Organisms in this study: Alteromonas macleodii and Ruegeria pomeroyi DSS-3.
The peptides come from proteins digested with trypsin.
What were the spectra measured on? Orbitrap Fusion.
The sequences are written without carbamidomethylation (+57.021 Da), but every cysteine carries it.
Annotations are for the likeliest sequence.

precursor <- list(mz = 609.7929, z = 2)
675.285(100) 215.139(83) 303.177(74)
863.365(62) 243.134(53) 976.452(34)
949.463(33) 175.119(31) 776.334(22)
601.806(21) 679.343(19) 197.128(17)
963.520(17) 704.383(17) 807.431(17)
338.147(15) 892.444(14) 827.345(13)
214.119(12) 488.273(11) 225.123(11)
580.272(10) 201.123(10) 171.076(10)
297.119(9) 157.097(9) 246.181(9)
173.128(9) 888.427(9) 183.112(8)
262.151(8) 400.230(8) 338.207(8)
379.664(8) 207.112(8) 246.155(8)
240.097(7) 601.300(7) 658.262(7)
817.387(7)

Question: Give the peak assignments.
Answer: 175.119 is y1, 303.177 is y2, 675.285 is y5, 338.147 is y5^2+, 776.334 is y6, 863.365 is y7, 976.452 is y8, 243.134 is b2, 658.262 is y5-NH3, 379.664 is y6-H2O^2+, 225.123 is b2-H2O, 338.207 is b3-H2O, 215.139 is a2, 173.128 is internal LS-CO, 183.112 is internal LS-H2O, 201.123 is internal LS

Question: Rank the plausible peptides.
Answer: ELLSTPCDQR
Confidence: 99%

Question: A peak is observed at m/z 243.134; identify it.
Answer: mz=243.134; ion=b2; description=the first 2 residues (EL), charge 1+

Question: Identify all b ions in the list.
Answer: b2.